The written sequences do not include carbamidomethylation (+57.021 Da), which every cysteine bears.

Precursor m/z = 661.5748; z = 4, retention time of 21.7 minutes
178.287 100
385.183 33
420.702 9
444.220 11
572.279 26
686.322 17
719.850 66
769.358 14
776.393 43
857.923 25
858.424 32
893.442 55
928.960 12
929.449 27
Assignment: RTDAQNTAAYIGNGDRAETYTGGLK (good, 90%)
Elemental formula: C110H175N35O41 | Theoretical neutral mass: 2642.2685 Da | Matched intensity: 79% | Protein's organism: Escherichia coli
Interpreted peaks:
385.183 b7-H2O^2+
420.702 b8-H2O^2+
444.220 b4
572.279 b5
686.322 b6
719.850 y14^2+
769.358 b7-H2O
776.393 y15^2+
857.923 y16^2+
858.424 y16^2+ 13C
893.442 y17^2+
928.960 y18^2+
929.449 b9

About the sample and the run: Material from Escherichia coli was analysed. Sample details: run type: fraction series; strain: K12; material: affinity pull-down eluate from cell lysate; genotype: SPA-tagged yacL; treatment: anti-FLAG pull-down, bait YacL; extract: sulfo-SDA crosslinked tryptic peptides, peptide size exclusion fraction; fraction: SEC fraction 07. Enzyme used for proteolysis: trypsin. Instrument used: Orbitrap Fusion Lumos.